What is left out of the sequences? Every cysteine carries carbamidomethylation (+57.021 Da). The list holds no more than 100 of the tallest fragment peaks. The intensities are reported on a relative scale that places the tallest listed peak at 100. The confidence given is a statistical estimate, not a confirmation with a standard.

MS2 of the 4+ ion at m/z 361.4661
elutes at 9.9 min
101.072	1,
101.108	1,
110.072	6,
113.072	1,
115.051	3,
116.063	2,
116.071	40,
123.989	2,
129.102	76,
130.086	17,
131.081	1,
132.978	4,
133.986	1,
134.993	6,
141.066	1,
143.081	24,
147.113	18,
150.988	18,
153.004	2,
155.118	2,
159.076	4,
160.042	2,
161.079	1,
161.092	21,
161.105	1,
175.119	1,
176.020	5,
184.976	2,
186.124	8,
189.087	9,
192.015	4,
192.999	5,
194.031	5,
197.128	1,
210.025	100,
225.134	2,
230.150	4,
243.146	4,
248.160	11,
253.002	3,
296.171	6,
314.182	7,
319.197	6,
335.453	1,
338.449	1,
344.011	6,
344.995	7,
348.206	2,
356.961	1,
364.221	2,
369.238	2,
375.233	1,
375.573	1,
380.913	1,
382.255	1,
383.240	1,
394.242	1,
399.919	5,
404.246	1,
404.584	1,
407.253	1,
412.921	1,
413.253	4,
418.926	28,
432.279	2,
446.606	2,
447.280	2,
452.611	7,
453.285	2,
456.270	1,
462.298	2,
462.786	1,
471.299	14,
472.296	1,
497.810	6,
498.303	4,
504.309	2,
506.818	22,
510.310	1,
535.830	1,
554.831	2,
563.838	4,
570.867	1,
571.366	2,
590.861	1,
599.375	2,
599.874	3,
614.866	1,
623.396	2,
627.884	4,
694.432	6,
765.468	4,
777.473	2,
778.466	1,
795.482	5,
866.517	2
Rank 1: STGGKAPRKQLATK
How sure: 99%
Modified residues: none | Formula: C61H111N21O19 | Precursor error: -0.8 ppm | Matched intensity: 53% | Backbone bonds with an ion: 11 of 13
Identified fragments: 147.11: y_1; 248.16: y_2; 319.20: y_3; 432.28: y_4; 230.15: y_6^3+; 471.30: y_8^2+; 506.82: y_9^2+; 570.87: y_10^2+; 380.91: y_10^3+; 599.38: y_11^2+; 399.92: y_11^3+; 627.88: y_12^2+; 418.93: y_12^3+; 452.61: y_13^3+; 189.09: b_2; 129.10: y_1-H2O; 130.09: y_1-NH3; 116.07: y_2-NH3^2+; 462.30: y_8-H2O^2+; 462.79: y_8-NH3^2+; 497.81: y_9-H2O^2+; 498.30: y_9-NH3^2+; 590.86: y_11-NH3^2+; 161.09: a_2; 356.96: p-H2O^4+; 243.15: internal-GGK; 314.18: internal-GGKA; 382.26: internal-PRK; 623.40: internal-PRKQL; 694.43: internal-PRKQLA; 101.07: immonium Q; 101.11: immonium K; 571.37: y_10^2+ isotope

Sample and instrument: Sample origin: Homo sapiens. Sample conditions: material: ejaculated spermatozoa. The protease used was trypsin. For these spectra the fragmentation method was HCD.